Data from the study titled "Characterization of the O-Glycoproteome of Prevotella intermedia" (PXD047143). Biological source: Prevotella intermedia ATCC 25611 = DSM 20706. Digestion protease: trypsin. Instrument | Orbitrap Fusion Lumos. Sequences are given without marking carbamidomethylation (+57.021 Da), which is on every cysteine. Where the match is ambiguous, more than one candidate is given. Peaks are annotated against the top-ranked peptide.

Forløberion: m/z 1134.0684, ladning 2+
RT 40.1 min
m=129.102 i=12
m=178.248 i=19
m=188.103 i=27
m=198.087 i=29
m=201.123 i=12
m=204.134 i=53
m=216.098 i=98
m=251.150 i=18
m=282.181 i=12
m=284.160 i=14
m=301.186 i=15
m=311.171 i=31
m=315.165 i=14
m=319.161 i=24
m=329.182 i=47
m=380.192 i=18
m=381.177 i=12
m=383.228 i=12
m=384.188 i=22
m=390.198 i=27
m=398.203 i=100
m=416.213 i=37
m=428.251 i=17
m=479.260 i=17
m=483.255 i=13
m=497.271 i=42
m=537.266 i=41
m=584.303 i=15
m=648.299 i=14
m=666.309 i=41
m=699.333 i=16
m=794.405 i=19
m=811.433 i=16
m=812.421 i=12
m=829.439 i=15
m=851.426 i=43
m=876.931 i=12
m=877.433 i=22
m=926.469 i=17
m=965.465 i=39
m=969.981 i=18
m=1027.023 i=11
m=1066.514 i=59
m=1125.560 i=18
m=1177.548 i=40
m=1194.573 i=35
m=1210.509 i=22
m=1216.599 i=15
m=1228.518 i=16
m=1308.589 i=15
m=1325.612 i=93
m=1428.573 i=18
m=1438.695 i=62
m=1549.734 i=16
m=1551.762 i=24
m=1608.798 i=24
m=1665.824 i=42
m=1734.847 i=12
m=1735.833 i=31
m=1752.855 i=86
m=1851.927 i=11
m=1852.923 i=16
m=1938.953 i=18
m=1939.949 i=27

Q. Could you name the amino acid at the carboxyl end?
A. Lysine, K.

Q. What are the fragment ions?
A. {"204.134": "y2", "319.161": "y3", "390.198": "y4", "537.266": "y5", "666.309": "y6", "794.405": "y7", "851.426": "y8", "965.465": "y9", "1066.514": "y10", "1194.573": "y11", "1325.612": "y12", "1438.695": "y13", "1608.798": "y15", "1665.824": "y16", "1752.855": "y17", "876.931": "y17^2+", "1851.927": "y18", "926.469": "y18^2+", "1938.953": "y19", "969.981": "y19^2+", "216.098": "b2", "329.182": "b3", "416.213": "b4", "829.439": "b9", "129.102": "y1-H2O", "648.299": "y6-H2O", "1177.548": "y11-NH3", "1308.589": "y12-NH3", "1734.847": "y17-H2O", "1735.833": "y17-NH3", "198.087": "b2-H2O", "311.171": "b3-H2O", "398.203": "b4-H2O", "497.271": "b5-H2O", "584.303": "b6-H2O", "699.333": "b8-NH3", "811.433": "b9-H2O", "812.421": "b9-NH3", "188.103": "a2", "301.186": "a3", "1125.560": "parent-NH3^2+", "201.123": "int. LS", "315.165": "int. GKE", "877.433": "y17^2+ 13C", "1852.923": "y18 13C", "1939.949": "y19 13C"}

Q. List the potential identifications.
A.
- NTLSVSGGLLMQTNGKEFAN[Deamidated]GK, high, 99%

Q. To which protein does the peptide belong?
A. Hemin receptor (CTM58_03775, A0A2M8TTK2), residues 69 to 90 (other genes whose proteins hold it: 11).

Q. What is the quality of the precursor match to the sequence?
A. The expected m/z is 1134.0704, making the error -1.8 ppm.

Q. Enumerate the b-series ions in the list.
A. b2, b3, b4 and b9.